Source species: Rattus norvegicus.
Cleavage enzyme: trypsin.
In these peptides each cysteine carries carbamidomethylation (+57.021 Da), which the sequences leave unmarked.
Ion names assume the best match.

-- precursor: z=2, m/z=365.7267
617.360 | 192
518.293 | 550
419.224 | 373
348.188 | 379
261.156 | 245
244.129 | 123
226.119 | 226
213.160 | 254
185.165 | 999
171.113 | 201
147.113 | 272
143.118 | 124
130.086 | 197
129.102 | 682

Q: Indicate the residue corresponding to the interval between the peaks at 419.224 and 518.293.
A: gap=99.069; residue=valine (V); residue mass=99.068

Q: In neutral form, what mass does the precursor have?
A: It is 729.439 Da, since (m/z − 1.00728) × 2 gives that value.

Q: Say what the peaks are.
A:
y1+	147.113
y2+	261.156
y3+	348.188
y4+	419.224
y5+	518.293
y6+	617.360
b2+	213.160
y1-H2O+	129.102
y1-NH3+	130.086
y2-NH3+	244.129
a2+	185.165
internal VA-CO	143.118
internal VA	171.113

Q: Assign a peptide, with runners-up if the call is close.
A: IVVASNK [very strong]

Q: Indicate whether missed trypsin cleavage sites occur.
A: No, none.

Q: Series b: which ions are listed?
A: b2.

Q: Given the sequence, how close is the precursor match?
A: Referenced to the computed m/z of 365.7265, the error is +0.5 ppm.

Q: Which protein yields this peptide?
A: Major urinary protein (P02761), residues 41 to 47; the same sequence is also encoded elsewhere (other genes: 10).